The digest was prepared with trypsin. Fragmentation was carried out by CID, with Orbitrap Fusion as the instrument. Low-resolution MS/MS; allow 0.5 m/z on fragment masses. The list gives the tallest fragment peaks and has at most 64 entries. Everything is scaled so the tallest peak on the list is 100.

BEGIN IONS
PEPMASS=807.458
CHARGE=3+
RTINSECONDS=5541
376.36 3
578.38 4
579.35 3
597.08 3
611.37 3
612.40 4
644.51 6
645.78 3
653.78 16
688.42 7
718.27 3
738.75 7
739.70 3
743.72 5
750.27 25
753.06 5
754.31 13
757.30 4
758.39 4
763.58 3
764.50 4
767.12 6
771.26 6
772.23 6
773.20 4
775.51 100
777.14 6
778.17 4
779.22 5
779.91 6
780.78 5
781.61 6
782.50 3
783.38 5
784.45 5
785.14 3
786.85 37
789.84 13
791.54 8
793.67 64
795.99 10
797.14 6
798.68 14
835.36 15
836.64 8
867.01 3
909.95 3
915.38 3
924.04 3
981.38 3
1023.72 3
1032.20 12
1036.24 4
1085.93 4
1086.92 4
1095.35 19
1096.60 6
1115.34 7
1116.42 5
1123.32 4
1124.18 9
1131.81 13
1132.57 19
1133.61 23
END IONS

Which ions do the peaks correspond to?
* 835.36 = y7
* 597.08 = y8^2
* 653.78 = y9^2
* 867.01 = y13^2
* 1032.20 = y16^2
* 688.42 = b4
* 793.67 = b10^2
* 1095.35 = b15^2

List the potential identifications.
1) [+229.1629]-QTTQINAELK[+229.1629]PYITEGR, 99%

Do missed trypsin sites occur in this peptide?
Missed cleavages: none.

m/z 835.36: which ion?
The peak at m/z 835.36 is the ion y7, which here means the last 7 residues (PYITEGR), charge 1+.

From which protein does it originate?
Oxidoreductase NAD-binding domain-containing protein 1 (OXNAD1, Q96HP4), residues 248 to 264.